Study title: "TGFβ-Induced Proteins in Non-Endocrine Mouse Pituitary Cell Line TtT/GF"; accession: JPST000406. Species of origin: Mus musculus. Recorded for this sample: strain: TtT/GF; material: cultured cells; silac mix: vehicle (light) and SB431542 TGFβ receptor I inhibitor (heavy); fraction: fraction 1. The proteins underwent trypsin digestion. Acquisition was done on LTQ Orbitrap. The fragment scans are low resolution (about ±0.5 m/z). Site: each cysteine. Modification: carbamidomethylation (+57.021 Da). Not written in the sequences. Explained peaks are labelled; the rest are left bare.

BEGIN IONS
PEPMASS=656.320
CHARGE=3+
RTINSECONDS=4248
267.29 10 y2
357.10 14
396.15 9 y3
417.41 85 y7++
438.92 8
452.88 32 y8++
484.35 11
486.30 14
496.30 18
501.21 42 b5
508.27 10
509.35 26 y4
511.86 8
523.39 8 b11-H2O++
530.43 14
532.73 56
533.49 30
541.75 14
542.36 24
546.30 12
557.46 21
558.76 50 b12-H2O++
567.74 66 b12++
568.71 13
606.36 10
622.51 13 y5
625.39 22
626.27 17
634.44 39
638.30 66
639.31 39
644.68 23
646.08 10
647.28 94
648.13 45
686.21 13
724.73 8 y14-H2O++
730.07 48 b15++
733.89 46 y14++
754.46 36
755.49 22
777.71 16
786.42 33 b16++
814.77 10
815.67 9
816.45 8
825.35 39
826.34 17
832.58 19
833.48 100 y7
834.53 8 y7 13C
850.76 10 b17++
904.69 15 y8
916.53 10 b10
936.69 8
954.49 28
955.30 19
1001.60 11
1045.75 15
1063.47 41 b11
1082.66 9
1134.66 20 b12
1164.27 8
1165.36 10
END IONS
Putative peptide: DATNVGDEGGFAPNILENK[Label:13C(6)] (confidence 0.99)
Mods: a heavy SILAC label on K19 | Monoisotopic mass: 1965.9375 Da | Matched intensity: 42% | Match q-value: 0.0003 | Source protein: Alpha-enolase (Eno1, P17182) | Residues: 203-221 | Order taken from the database: D1-V5, G6-G10, P13-N14, N18-K19